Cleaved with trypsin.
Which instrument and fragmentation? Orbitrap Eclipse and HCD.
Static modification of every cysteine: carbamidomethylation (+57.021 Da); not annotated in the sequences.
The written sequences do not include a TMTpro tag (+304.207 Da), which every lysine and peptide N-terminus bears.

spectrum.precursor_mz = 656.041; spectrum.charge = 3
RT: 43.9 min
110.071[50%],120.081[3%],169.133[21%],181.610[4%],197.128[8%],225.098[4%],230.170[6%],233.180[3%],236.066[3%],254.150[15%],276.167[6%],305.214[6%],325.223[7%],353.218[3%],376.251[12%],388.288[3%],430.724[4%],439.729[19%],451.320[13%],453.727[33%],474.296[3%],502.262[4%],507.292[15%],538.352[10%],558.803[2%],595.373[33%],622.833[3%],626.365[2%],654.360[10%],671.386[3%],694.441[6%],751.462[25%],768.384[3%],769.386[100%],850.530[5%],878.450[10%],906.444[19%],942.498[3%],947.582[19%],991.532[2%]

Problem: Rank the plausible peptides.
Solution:
#1 AMFDHIPVGVGSK [almost certain]

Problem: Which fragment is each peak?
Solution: 110.071 imm. H, 120.081 imm. F, 169.133 int(PV-CO), 197.128 int(PV), 254.150 int(PVG), 305.214 intact tag, 353.218 int(PVGV), 376.251 b1, 451.320 y1, 453.727 b5++, 474.296 y7++, 507.292 b2, 538.352 y2, 595.373 y3, 626.365 a3, 654.360 b3, 694.441 y4, 751.462 y5, 769.386 b4, 850.530 y6, 878.450 a5, 906.444 b5, 947.582 y7

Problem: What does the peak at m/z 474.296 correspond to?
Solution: Identity of m/z 474.296: y7++ - the last 7 residues (PVGVGSK), charge 2+.

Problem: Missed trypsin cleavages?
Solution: It has none.

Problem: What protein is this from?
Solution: RNA-splicing ligase RtcB homolog (RTCB, Q9Y3I0), residues 146 to 158.